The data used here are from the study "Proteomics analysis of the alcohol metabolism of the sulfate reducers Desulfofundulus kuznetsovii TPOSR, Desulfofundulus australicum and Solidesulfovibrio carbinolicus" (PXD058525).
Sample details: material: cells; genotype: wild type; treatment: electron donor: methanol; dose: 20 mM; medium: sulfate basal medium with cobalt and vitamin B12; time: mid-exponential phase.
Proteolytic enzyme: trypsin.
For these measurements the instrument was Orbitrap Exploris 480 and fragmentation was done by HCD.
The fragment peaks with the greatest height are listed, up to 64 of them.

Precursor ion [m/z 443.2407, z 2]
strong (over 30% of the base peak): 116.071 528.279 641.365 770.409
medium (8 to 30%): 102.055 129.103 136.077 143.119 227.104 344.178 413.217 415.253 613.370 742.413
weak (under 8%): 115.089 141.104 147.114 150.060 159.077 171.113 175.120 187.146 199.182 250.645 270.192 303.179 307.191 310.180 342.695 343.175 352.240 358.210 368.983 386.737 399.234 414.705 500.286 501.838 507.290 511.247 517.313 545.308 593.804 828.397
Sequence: LREEIEP
Reliability: 95%
Next best: none found
Modifications: none; Calculated mass: 884.4603 Da; Precursor mass error: +7.3 ppm; Intensity explained: 67%; Protein match: Cell division protein ZapB (C3Y92_17990, A0A4P6HPK9)
Fragment ions:
  102.06 immonium E
  116.07 y1
  227.10 y2-H2O
  270.19 b2
  399.23 b3
  500.29 a4
  528.28 b4
  613.37 a5
  641.37 b5
  742.41 a6
  770.41 b6